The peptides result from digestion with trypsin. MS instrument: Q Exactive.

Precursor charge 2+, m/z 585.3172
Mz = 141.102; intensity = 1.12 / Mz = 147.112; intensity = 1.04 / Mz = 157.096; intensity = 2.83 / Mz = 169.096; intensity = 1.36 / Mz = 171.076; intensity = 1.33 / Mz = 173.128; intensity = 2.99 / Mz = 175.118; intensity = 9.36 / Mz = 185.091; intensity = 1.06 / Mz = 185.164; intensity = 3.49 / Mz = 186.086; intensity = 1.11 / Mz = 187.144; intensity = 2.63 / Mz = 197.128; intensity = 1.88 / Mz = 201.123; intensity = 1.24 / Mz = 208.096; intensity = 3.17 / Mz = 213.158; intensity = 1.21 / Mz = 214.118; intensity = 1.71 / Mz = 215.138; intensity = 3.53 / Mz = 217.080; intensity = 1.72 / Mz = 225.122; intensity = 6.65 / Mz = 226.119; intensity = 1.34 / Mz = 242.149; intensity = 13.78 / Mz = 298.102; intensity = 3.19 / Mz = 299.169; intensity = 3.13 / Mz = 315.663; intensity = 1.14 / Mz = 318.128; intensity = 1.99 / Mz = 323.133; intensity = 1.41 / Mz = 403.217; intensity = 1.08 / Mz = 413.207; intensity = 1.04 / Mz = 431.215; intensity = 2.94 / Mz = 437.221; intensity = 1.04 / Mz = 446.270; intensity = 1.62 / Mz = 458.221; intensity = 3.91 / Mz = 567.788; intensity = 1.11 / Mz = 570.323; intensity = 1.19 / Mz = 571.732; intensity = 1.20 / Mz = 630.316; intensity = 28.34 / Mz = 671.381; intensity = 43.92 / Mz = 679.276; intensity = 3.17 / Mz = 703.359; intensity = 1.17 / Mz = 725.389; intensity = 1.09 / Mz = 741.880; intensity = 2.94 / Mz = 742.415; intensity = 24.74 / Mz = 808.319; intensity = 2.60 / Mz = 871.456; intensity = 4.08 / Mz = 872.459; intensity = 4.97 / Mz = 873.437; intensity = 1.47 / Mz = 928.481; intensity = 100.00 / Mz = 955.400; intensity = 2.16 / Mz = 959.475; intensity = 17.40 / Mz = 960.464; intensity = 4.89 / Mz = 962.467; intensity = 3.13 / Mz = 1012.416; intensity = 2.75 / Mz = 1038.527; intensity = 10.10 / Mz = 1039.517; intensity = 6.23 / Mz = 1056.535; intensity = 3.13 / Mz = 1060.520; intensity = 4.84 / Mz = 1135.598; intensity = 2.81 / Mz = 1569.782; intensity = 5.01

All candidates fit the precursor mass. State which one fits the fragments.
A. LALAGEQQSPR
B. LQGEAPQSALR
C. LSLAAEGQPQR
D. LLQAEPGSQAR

B = LQGEAPQSALR.

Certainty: very strong, 99%
Identified fragments: 141.102 AP-CO internal; 169.096 AP internal; 175.118 y1; 186.086 QG internal; 225.122 b2-NH3; 226.119 PQ internal; 242.149 b2; 299.169 b3; 446.270 y4; 671.381 y6; 725.389 y7-NH3; 742.415 y7; 871.456 y8; 928.481 y9; 1038.527 y10-H2O; 1039.517 y10-NH3; 1056.535 y10